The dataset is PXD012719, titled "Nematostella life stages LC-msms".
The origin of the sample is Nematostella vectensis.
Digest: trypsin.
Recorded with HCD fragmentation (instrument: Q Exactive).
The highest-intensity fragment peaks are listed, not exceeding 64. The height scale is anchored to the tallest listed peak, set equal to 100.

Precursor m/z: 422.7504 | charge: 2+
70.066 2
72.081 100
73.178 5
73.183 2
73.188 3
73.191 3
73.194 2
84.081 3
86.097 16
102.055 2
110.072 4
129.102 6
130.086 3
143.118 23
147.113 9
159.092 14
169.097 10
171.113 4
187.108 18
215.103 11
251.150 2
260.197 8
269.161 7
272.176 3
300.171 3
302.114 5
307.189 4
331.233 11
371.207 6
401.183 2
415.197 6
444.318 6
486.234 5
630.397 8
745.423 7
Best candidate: VDWLALK
Conf.: 0.99
Mods: none; Molecular formula: C41H65N9O10; Theoretical neutral mass: 843.4854 Da; Precursor error: +1.0 ppm; Intensity explained: 79%; Precursor neutral mass: 843.486 Da; Order not fixed by the main ion series: none
Peak labels: imm(V) (72.08); imm(K-NH3) (84.08); imm(L/I) (86.10); y1-H2O (129.10); y1-NH3 (130.09); y1 (147.11); imm(W) (159.09); a2 (187.11); b2 (215.10); y2 (260.20); internal-WL-CO (272.18); internal-WL (300.17); internal-DW (302.11); y5-NH3(2+) (307.19); y3 (331.23); internal-WLA (371.21); b3 (401.18); internal-DWL (415.20); y4 (444.32); internal-DWLA (486.23); y5 (630.40); y6 (745.42)